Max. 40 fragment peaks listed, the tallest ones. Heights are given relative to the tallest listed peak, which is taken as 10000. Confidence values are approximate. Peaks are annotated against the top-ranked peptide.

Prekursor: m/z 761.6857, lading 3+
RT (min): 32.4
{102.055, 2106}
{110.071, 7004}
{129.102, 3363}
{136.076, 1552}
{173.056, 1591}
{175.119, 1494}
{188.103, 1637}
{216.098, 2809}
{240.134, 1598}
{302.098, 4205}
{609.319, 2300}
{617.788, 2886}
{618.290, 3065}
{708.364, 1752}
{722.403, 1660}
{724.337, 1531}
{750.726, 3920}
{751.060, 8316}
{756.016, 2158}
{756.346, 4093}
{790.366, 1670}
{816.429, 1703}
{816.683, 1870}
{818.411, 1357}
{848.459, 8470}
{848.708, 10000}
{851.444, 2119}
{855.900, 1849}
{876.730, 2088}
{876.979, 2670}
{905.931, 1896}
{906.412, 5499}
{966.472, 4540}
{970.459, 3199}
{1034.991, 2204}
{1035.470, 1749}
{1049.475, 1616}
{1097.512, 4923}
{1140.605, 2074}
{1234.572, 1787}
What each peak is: y1+ +R = 175.119; y5+ = 609.319; y6+ +I = 722.403; y7+ +E = 851.444; y8+ +D = 966.472; y9+ +M = 1097.512; y10+ +H = 1234.572; y10++ = 617.788; b2+ +NT = 216.098; b10+ = 1049.475; a2+ = 188.103; precursor-NH3+++ = 756.016; immonium E = 102.055; immonium H = 110.071; y10++ M+1 = 618.290; precursor-NH3+++ M+1 = 756.346
Top hit: NTEKTMMAAAHMDEIGFMVR (90%)
Molecular formula: C95H155N27O30S4; Calculated monoisotopic mass: 2282.0316 Da; Precursor mass error: +1.6 ppm; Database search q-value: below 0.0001; From protein: Peptidase M42 family protein (Amuc_0867, B2UQG5); Protein positions: 53-72; Organism: Akkermansia muciniphila; Observed mass: 2282.035 Da

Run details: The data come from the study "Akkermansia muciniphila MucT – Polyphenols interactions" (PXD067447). The sample was prepared from Akkermansia muciniphila ATCC BAA-835. Digestion: trypsin. Acquisition: HCD on Orbitrap Exploris 480.